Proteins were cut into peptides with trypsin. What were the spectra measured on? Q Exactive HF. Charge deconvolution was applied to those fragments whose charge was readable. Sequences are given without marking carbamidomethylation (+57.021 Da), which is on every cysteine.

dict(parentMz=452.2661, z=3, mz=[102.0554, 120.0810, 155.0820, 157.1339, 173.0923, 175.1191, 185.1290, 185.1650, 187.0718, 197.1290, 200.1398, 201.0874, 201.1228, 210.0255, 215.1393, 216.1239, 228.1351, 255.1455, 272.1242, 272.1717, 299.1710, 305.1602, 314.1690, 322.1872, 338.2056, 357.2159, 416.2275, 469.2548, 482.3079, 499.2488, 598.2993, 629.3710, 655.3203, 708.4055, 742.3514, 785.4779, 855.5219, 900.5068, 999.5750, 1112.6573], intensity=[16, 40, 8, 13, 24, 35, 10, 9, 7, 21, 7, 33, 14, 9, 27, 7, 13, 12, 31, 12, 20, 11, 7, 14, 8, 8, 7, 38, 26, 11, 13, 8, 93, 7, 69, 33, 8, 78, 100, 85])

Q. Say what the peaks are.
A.
102.0554 → a(1)
120.0810 → immonium F
175.1191 → y(1)
215.1393 → a(2)
255.1455 → y(2)-NH3
272.1717 → y(2)
338.2056 → b(3)-H2O
482.3079 → y(4)
629.3710 → y(5)
708.4055 → b(6)-H2O
785.4779 → y(6)
900.5068 → y(7)
999.5750 → y(8)
1112.6573 → y(9)

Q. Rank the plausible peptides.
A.
* ELLVDRFPLPR	almost certain, 99%

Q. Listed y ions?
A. y1, y2, y4, y5, y6, y7, y8 and y9.

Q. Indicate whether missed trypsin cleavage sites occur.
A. 1, on the C-terminal side of R6.

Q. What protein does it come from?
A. Protein transport protein SEC23 (SEC23, P15303, Saccharomyces cerevisiae), residues 700 to 710.